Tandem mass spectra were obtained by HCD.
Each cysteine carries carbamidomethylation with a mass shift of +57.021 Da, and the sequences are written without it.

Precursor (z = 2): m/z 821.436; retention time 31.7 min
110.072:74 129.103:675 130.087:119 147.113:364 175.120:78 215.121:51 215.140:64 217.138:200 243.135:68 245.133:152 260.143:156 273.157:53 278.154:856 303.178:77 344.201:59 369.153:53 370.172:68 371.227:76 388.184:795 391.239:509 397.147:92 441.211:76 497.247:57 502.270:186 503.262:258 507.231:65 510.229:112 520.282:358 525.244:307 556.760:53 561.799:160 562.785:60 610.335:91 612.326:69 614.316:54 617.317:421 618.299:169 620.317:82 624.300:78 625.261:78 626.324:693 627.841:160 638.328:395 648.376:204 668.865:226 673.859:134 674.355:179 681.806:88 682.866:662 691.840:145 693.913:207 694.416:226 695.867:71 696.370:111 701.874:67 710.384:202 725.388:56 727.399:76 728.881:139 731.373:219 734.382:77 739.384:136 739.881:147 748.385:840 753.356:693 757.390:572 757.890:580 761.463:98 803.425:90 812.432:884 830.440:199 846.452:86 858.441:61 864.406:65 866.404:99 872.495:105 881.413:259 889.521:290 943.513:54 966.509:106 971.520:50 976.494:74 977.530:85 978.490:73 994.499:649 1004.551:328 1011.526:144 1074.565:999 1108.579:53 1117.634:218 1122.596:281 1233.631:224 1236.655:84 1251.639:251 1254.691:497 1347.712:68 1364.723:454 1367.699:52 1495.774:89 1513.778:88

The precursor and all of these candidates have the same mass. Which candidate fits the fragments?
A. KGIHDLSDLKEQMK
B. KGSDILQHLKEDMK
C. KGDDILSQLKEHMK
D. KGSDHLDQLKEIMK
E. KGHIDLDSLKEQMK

Answer D: KGSDHLDQLKEIMK. b and y ions matched to peaks: 11 for A, 13 for B, 9 for C, 29 for D and 11 for E.

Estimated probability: 0.99
Ion assignments: imm(H) = 110.072; y1-H2O = 129.103; y1-NH3 = 130.087; y1 = 147.113; internal-EI-CO = 215.140; internal-IM-CO = 217.138; internal-EI = 243.135; internal-IM = 245.133; y2-H2O = 260.143; b3 = 273.157; y2 = 278.154; b4-H2O = 370.172; internal-LKE = 371.227; b4 = 388.184; y3 = 391.239; internal-GSDH = 397.147; b8 2+ = 441.211; a5 = 497.247; y4-H2O = 502.270; b5-H2O = 507.231; y4 = 520.282; b5 = 525.244; b10 2+ = 561.799; a6 = 610.335; b11-H2O 2+ = 617.317; b6-H2O = 620.317; b11 2+ = 626.324; b6 = 638.328; y5 = 648.376; b12-H2O 2+ = 673.859; b12-NH3 2+ = 674.355; b12 2+ = 682.866; y12 2+ = 728.881; b13-H2O 2+ = 739.384; b13-H2O 2+ M+1 = 739.881; b13 2+ = 748.385; b7 = 753.356; y13 2+ = 757.390; y13 2+ M+1 = 757.890; y6 = 761.463; p-H2O 2+ = 812.432; y7-NH3 = 872.495; b8 = 881.413; y7 = 889.521; a9 = 966.509; b9-H2O = 976.494; b9 = 994.499; y8 = 1004.551; y9 = 1117.634; b10 = 1122.596; b11-H2O = 1233.631; b11 = 1251.639; y10 = 1254.691; b12 = 1364.723; b13 = 1495.774; y13 = 1513.778